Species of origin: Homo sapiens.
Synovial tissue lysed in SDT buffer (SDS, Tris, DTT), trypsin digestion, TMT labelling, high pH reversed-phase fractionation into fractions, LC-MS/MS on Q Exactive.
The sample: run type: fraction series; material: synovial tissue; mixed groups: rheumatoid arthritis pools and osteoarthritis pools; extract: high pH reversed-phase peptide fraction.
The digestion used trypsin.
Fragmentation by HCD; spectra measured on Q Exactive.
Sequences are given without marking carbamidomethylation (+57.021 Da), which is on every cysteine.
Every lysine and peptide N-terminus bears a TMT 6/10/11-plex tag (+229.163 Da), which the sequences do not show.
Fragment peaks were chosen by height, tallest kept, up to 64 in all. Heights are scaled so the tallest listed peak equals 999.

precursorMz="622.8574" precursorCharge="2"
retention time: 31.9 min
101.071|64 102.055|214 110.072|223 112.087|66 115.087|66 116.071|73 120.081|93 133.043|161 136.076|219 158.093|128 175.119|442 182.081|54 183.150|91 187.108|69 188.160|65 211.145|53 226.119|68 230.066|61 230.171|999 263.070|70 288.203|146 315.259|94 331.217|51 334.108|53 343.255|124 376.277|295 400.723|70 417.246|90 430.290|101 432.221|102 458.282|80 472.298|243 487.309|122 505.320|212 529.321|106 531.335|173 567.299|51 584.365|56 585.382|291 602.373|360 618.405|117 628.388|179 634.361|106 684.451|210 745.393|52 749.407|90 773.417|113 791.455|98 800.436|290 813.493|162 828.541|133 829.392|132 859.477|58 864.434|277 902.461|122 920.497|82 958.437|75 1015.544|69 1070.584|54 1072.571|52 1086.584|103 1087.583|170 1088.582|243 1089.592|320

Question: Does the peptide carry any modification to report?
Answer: None.

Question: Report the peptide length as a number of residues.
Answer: 8 residues.

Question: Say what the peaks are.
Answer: 101.071 -> Imm-Q, 102.055 -> Imm-E, 112.087 -> Imm-R-NH3, 158.093 -> y1-NH3, 175.119 -> y1, 230.171 -> whole tag, 315.259 -> a1, 343.255 -> b1, 432.221 -> y3, 472.298 -> b2, 585.382 -> b3, 684.451 -> b4, 773.417 -> y6, 813.493 -> b5, 902.461 -> y7

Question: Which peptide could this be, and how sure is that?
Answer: {"LELVEQER": "confident"}